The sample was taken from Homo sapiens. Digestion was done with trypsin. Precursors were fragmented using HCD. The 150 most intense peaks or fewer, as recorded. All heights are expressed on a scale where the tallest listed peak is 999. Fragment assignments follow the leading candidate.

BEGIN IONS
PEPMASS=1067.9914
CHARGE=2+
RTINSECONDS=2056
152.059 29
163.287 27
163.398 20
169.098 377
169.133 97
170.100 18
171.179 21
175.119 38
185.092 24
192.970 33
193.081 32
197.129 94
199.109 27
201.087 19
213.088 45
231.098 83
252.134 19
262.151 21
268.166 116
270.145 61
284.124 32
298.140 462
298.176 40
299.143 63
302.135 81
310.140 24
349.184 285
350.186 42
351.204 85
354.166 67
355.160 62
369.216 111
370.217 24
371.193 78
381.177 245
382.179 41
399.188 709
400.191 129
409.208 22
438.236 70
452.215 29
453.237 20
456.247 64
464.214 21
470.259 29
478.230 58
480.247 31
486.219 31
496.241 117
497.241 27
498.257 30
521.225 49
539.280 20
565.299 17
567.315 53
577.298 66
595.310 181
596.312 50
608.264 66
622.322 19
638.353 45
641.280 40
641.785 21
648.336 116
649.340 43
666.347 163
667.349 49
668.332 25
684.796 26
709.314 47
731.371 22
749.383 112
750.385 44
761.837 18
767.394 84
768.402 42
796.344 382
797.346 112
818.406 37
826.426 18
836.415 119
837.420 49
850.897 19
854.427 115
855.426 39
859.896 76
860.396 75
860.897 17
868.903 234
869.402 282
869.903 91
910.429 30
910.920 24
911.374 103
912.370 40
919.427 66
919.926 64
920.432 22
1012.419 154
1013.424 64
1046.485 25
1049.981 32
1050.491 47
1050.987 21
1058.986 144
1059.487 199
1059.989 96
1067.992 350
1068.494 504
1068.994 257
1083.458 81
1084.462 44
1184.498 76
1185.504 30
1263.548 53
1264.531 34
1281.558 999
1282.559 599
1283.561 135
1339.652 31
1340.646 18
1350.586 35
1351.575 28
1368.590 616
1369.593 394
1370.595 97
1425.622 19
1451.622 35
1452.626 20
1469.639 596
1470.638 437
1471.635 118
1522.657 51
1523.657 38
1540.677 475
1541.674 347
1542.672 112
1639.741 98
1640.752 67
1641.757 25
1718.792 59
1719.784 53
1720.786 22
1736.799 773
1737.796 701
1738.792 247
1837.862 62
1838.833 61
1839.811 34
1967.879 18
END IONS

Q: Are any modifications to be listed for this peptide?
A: No, none.

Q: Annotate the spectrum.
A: 175.12 y1 +R, 262.15 y2 +S, 349.18 y3 +S, 464.21 y4 +D, 608.26 y6 +SG, 709.31 y7 +T, 796.34 y8 +S, 911.37 y9 +D, 1012.42 y10 +T, 1083.46 y11 +A, 1184.50 y12 +T, 1281.56 y13 +P, 641.28 y13++, 1368.59 y14 +S, 684.80 y14++, 1469.64 y15 +T, 1540.68 y16 +A, 1639.74 y17 +V, 1736.80 y18 +P, 868.90 y18++, 919.43 y19++ +T, 169.10 b2 +PA, 298.14 b3 +E, 399.19 b4 +T, 496.24 b5 +P, 595.31 b6 +V, 666.35 b7 +A, 767.39 b8 +T, 854.43 b9 +S, 1339.65 b14, 1263.55 y13-H2O, 1264.53 y13-NH3, 1350.59 y14-H2O, 1451.62 y15-H2O, 1522.66 y16-H2O, 761.84 y16-H2O++, 1718.79 y18-H2O, 859.90 y18-H2O++, 910.43 y19-H2O++, 910.92 y19-NH3++, 381.18 b4-H2O, 478.23 b5-H2O, 577.30 b6-H2O, 648.34 b7-H2O, 749.38 b8-H2O, 836.42 b9-H2O, 270.15 a3, 371.19 a4, 567.32 a6, 638.35 a7, 1058.99 precursor-H2O++, 1067.99 precursor++, 169.13 int PV-CO, 185.09 int SP, 197.13 int PV, 199.11 int TP, 201.09 int AE, 213.09 int ET-H2O, 231.10 int ET, 268.17 int PVA, 284.12 int AET-H2O, 298.18 int TPV, 302.14 int AET, 369.22 int TPVA, 456.25 int PVATS, 486.22 int PTATD, 170.10 b2 M+1, 299.14 b3 M+1, 350.19 y3 M+1, 370.22 int TPVA M+1, 382.18 b4-H2O M+1, 400.19 b4 M+1, 497.24 b5 M+1, 596.31 b6 M+1, 641.79 y13++ M+1, 649.34 b7-H2O M+1, 667.35 b7 M+1, 750.39 b8-H2O M+1, 768.40 b8 M+1, 797.35 y8 M+1, 837.42 b9-H2O M+1, 855.43 b9 M+1, 860.40 y18-H2O++ M+1, 860.90 y18-H2O++ M+2, 869.40 y18++ M+1, 869.90 y18++ M+2, 912.37 y9 M+1, 919.93 y19++ M+1, 920.43 y19++ M+2, 1013.42 y10 M+1, 1059.49 precursor-H2O++ M+1, 1059.99 precursor-H2O++ M+2, 1068.49 precursor++ M+1, 1068.99 precursor++ M+2, 1084.46 y11 M+1, 1185.50 y12 M+1, 1282.56 y13 M+1, 1283.56 y13 M+2, 1340.65 b14 M+1, 1369.59 y14 M+1, 1370.60 y14 M+2, 1452.63 y15-H2O M+1, 1470.64 y15 M+1, 1471.64 y15 M+2, 1523.66 y16-H2O M+1, 1541.67 y16 M+1, 1542.67 y16 M+2, 1640.75 y17 M+1, 1641.76 y17 M+2, 1719.78 y18-H2O M+1, 1720.79 y18-H2O M+2, 1737.80 y18 M+1, 1738.79 y18 M+2

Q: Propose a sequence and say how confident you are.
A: PAETPVATSPTATDSTSGDSSR
Estimated confidence: 99%
Runners-up: none